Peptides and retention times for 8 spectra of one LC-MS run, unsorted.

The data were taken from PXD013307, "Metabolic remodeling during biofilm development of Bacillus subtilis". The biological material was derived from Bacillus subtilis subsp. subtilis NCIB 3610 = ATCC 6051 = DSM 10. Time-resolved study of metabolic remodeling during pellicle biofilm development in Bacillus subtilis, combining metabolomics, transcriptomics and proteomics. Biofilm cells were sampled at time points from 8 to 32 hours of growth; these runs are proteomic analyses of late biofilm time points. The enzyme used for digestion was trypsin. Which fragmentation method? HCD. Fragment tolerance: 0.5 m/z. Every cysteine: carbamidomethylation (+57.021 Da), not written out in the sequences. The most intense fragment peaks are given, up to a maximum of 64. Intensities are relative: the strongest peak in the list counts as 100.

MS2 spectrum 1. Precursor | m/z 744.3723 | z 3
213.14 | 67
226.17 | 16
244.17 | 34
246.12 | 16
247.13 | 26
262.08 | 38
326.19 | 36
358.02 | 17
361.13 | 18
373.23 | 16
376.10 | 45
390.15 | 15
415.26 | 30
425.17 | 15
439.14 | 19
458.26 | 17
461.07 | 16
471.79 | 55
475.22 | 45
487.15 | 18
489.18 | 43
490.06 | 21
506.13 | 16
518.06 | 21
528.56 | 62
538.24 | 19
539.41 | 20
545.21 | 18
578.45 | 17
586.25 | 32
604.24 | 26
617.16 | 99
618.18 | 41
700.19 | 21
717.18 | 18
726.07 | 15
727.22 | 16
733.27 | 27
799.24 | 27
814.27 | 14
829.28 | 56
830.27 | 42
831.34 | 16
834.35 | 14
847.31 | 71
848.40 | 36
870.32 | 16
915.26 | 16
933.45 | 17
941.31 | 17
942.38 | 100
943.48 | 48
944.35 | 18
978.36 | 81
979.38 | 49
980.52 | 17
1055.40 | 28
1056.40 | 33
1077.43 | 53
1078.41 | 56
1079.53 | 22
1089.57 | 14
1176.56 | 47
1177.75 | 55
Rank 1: VM[+15.9949]ELQPDLIVVMNEENVDK
Posterior probability: 99%
Interpreted peaks: y2+ +DK at 262.08; y3+ +V at 361.13; y4+ +N at 475.22; y5+ +E at 604.24; y6+ +E at 733.27; y7+ +N at 847.31; y8+ +M at 978.36; y9+ +V at 1077.43; y9++ at 539.41; y10+ +V at 1176.56; b2+ +VM[+15.9949] at 247.13; b3+ +E at 376.10; b4+ +L at 489.18; b5+ +Q at 617.16; b7+ +PD at 829.28; b8+ +L at 942.38; b9+ +I at 1055.40; b9++ at 528.56; b14++ at 814.27; b5+ iso1 at 618.18; y7+ iso1 at 848.40; b8+ iso1 at 943.48; y8+ iso1 at 979.38
Elution time: 52.1 minutes

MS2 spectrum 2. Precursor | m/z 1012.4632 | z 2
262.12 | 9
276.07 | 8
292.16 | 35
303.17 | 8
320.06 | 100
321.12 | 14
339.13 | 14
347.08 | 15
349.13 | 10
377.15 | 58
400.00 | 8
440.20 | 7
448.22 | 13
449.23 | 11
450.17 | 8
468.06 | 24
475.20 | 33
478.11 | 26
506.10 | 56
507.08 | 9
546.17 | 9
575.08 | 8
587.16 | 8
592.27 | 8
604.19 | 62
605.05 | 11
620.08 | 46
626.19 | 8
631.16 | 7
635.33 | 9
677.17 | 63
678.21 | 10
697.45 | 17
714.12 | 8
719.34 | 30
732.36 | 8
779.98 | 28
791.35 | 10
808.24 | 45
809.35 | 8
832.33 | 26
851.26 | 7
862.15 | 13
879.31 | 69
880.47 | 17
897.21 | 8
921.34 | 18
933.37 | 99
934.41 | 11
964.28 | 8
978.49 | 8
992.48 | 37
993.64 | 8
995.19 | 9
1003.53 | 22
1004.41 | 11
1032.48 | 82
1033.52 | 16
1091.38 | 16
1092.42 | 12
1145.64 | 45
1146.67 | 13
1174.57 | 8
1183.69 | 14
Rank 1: [-17.0265]-QAHGENGMAIVTLDEQGDR
Posterior probability: 99%
Interpreted peaks: y3+ +GDR at 347.08; y4+ +Q at 475.20; y5+ +E at 604.19; y6+ +D at 719.34; y7+ +L at 832.33; y8+ +T at 933.37; y9+ +V at 1032.48; y10+ +I at 1145.64; y17++ at 921.34; b3+ +[-17.0265]-QAH at 320.06; b4+ +G at 377.15; b5+ +E at 506.10; b6+ +N at 620.08; b7+ +G at 677.17; b8+ +M at 808.24; b9+ +A at 879.31; b9++ at 440.20; b10+ +I at 992.48; b11+ +V at 1091.38; b11++ at 546.17; y5-NH3+ at 587.16; b3-NH3+ at 303.17; b12-H2O+ at 1174.57; a3+ at 292.16; a4+ at 349.13; a5+ at 478.11; a6+ at 592.27; a9+ at 851.26; p-H2O++ at 1003.53; b5+ iso1 at 507.08; y5+ iso1 at 605.05; b7+ iso1 at 678.21; b8+ iso1 at 809.35; b9+ iso1 at 880.47; y8+ iso1 at 934.41; b10+ iso1 at 993.64; y9+ iso1 at 1033.52; b11+ iso1 at 1092.42; y10+ iso1 at 1146.67
Elution time: 39.3 minutes

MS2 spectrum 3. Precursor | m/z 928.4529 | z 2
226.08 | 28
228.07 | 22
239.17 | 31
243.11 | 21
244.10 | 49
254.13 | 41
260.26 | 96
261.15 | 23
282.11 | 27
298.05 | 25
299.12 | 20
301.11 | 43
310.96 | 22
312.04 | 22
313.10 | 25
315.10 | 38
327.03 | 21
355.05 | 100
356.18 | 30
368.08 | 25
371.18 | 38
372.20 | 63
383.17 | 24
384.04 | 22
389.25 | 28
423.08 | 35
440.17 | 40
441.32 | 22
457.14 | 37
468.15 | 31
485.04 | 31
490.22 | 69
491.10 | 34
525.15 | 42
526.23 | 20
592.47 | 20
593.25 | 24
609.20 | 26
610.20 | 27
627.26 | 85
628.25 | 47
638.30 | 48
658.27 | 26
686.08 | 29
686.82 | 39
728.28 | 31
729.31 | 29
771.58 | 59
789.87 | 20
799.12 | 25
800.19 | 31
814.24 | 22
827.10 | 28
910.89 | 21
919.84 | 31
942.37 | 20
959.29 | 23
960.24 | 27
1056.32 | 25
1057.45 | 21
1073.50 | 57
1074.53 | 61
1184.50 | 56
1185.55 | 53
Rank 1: ANEGLGLQNCATHTEIK
Posterior probability: 99%
Interpreted peaks: y2+ +IK at 260.26; y3+ +E at 389.25; y4+ +T at 490.22; y5+ +H at 627.26; y6+ +T at 728.28; y8+ +CA at 959.29; y9+ +N at 1073.50; y14++ at 771.58; b3+ +ANE at 315.10; b4+ +G at 372.20; b5+ +L at 485.04; y2-NH3+ at 243.11; y8-NH3+ at 942.37; b3-NH3+ at 298.05; b4-NH3+ at 355.05; b5-NH3+ at 468.15; b6-NH3+ at 525.15; b7-NH3+ at 638.30; b15++ or y7+ at 799.12; p-H2O++ at 919.84; b4-NH3+ iso1 at 356.18
Elution time: 28.8 minutes

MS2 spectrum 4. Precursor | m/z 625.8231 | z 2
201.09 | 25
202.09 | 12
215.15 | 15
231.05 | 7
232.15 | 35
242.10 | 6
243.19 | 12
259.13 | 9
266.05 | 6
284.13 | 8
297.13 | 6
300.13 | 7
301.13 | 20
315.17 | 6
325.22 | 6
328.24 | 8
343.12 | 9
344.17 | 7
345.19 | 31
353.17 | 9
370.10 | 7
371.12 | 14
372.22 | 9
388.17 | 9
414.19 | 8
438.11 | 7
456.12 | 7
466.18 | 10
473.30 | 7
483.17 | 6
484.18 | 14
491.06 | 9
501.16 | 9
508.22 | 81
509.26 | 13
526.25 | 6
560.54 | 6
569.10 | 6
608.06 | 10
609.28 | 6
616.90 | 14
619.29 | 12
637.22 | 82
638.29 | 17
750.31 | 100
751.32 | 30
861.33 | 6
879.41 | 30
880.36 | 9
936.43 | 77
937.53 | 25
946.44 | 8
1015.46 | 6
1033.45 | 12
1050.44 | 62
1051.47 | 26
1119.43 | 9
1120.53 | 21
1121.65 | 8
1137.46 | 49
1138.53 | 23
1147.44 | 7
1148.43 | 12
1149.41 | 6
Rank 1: LSNGELEYLGR
Posterior probability: 99%
Interpreted peaks: y2+ +GR at 232.15; y3+ +L at 345.19; y4+ +Y at 508.22; y5+ +E at 637.22; y6+ +L at 750.31; y7+ +E at 879.41; y8+ +G at 936.43; y9+ +N at 1050.44; y10+ +S at 1137.46; b2+ +LS at 201.09; b3+ +N at 315.17; b5+ +GE at 501.16; y2-NH3+ at 215.15; y3-NH3+ at 328.24; y5-H2O+ at 619.29; y7-H2O+ at 861.33; y9-NH3+ at 1033.45; y10-H2O+ at 1119.43; y10-NH3+ at 1120.53; b3-H2O+ at 297.13; b5-H2O+ at 483.17; b5-NH3+ at 484.18; p-H2O++ at 616.90; y4+ iso1 at 509.26; y5+ iso1 at 638.29; y6+ iso1 at 751.32; y7+ iso1 at 880.36; y8+ iso1 at 937.53; y9+ iso1 at 1051.47; y10-NH3+ iso1 at 1121.65; y10+ iso1 at 1138.53
Elution time: 35.2 minutes

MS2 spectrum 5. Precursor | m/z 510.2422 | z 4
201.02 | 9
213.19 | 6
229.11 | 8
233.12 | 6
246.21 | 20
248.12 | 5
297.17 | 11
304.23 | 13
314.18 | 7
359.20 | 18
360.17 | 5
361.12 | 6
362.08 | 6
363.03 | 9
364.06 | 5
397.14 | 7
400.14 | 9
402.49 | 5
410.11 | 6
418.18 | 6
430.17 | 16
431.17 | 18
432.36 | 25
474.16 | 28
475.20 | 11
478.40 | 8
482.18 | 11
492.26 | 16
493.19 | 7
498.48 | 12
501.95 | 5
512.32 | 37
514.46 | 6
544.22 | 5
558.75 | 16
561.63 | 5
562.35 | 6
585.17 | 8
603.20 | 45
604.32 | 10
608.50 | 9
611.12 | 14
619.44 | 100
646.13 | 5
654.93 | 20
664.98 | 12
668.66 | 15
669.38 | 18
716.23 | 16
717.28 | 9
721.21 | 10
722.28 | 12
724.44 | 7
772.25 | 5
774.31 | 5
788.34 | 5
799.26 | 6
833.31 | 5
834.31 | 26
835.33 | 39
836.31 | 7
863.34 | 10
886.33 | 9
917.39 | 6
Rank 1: RYYGGCEHVDVVEDIAR
Posterior probability: 99%
Interpreted peaks: y2+ +AR at 246.21; y3+ +I at 359.20; y4+ +D at 474.16; y5+ +E at 603.20; y12++ at 721.21; b7+ at 886.33; b8++ +H at 512.32; b9++ +V at 561.63; b10++ +D at 619.44; b11++ +V at 668.66; y2-NH3+ at 229.11; y5-H2O+ at 585.17; y3+ iso1 at 360.17; y4+ iso1 at 475.20; y5+ iso1 at 604.32
Elution time: 32.4 minutes

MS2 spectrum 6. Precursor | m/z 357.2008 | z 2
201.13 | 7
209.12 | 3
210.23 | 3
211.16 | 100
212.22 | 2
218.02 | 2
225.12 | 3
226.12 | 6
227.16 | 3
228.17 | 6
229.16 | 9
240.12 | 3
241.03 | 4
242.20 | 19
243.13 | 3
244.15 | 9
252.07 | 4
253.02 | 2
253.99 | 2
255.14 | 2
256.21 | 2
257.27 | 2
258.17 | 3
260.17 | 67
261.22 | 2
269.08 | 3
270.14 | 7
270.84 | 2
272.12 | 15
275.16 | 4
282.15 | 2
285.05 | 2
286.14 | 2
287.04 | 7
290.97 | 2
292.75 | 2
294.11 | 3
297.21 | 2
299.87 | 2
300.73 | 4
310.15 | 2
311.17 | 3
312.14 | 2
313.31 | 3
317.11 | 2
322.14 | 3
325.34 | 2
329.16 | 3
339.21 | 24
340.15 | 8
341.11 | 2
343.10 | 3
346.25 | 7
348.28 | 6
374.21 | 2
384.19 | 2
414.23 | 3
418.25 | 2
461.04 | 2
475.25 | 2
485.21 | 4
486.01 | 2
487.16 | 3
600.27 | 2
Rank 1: EVAAAPR
Posterior probability: 95%
Interpreted peaks: y5+ at 485.21; b2+ +EV at 229.16; b2-H2O+ at 211.16; a2+ at 201.13; y2+ or a3+ at 272.12
Elution time: 17.0 minutes

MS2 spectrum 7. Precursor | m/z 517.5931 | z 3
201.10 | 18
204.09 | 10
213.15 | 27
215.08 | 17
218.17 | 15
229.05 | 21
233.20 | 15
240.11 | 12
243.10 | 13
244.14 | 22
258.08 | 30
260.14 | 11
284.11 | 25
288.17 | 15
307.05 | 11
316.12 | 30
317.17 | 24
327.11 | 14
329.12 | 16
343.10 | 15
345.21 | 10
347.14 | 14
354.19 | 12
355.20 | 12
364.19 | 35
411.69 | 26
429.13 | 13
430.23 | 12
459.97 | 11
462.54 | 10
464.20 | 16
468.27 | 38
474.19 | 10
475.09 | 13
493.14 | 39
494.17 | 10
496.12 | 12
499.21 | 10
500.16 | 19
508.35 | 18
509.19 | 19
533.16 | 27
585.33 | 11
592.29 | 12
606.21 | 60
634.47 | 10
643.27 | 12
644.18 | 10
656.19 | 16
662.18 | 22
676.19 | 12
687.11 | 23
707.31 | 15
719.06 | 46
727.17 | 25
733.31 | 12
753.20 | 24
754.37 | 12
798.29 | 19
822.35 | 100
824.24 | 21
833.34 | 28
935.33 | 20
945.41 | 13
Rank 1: KAQQEAAAFLEGCK
Posterior probability: 99%
Interpreted peaks: y2+ +CK at 307.05; y4+ +EG at 493.14; y5+ +L at 606.21; y6+ +F at 753.20; y7+ +A at 824.24; y12++ at 676.19; b6+ at 656.19; b7+ +A at 727.17; b8+ +A at 798.29; b9+ +F at 945.41; y3+ or b7++ at 364.19; b5+ or b11-H2O++ at 585.33; y4+ iso1 at 494.17; y6+ iso1 at 754.37
Elution time: 30.2 minutes

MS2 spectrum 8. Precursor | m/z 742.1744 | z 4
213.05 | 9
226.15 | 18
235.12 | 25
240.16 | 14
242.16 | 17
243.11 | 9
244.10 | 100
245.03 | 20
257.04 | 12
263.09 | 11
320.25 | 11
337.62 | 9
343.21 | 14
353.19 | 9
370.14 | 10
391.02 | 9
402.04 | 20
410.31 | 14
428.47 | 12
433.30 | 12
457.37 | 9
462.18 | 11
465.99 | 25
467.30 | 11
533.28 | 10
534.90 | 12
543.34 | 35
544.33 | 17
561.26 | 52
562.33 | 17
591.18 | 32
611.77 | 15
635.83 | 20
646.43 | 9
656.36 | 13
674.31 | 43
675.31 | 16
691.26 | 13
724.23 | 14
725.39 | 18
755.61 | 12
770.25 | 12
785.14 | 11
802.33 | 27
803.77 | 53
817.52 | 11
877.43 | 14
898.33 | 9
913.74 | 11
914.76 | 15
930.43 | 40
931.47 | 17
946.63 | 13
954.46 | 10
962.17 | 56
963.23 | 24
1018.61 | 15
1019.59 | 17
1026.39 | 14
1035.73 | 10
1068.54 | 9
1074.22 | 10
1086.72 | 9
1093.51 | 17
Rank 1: KIGYVIQQIGLFPHMTIQQNISLVPK
Posterior probability: 99%
Interpreted peaks: y2+ +PK at 244.10; y3+ +V at 343.21; y5+ +SL at 543.34; y6+ +I at 656.36; y8+ +QN at 898.33; y14++ at 803.77; y15++ +F at 877.43; y17++ +GL at 962.17; y18++ +I at 1018.61; b2+ +KI at 242.16; b4+ +GY at 462.18; b5+ +V at 561.26; b6+ +I at 674.31; b6++ at 337.62; b8+ +QQ at 930.43; a5+ at 533.28; y5+ iso1 at 544.33; b5+ iso1 at 562.33; b6+ iso1 at 675.31; b8+ iso1 at 931.47
Elution time: 57.6 minutes